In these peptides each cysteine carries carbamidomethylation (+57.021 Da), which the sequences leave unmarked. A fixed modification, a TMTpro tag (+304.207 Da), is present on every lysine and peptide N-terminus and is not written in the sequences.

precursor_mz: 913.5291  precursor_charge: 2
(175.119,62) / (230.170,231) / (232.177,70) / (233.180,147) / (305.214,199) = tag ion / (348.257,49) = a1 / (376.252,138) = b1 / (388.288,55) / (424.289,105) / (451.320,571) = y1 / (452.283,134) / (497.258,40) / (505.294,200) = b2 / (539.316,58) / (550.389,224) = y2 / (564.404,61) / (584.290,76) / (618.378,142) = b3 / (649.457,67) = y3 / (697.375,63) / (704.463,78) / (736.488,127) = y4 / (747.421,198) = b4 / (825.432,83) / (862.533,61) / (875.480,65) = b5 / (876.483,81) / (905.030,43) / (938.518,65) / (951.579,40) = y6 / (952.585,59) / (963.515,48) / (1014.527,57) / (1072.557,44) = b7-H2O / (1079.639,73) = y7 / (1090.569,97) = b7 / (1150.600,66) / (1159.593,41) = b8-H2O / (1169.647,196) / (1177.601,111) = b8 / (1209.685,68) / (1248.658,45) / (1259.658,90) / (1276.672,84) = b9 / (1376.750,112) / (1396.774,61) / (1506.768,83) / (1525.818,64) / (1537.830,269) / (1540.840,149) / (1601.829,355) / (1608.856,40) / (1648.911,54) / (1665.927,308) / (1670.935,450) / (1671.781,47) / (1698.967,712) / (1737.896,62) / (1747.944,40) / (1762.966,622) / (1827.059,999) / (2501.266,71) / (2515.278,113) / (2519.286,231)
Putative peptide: AEIEQSQSVVK
Confidence: confident
Mods: only the fixed ones
Theoretical neutral mass: 1825.0442 Da
Precursor mass error: -0.3 ppm
Protein: Ras-related protein Rab-28 (RAB28, A0A9F5IJY3)
Protein's organism: Python bivittatus
Precursor neutral mass: 1825.044 Da
Order not fixed by the main ion series: S6-Q7

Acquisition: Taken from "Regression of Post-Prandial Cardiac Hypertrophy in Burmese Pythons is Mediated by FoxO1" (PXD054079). Biological source: Python bivittatus. Conditions of this sample: material: heart ventricle tissue; mixed: pooled feeding timepoints (TMT multiplex). The protease used was trypsin. Note that the instrument was Q Exactive HF-X. Where isotope peaks gave a fragment's charge, it was converted to its singly charged m/z.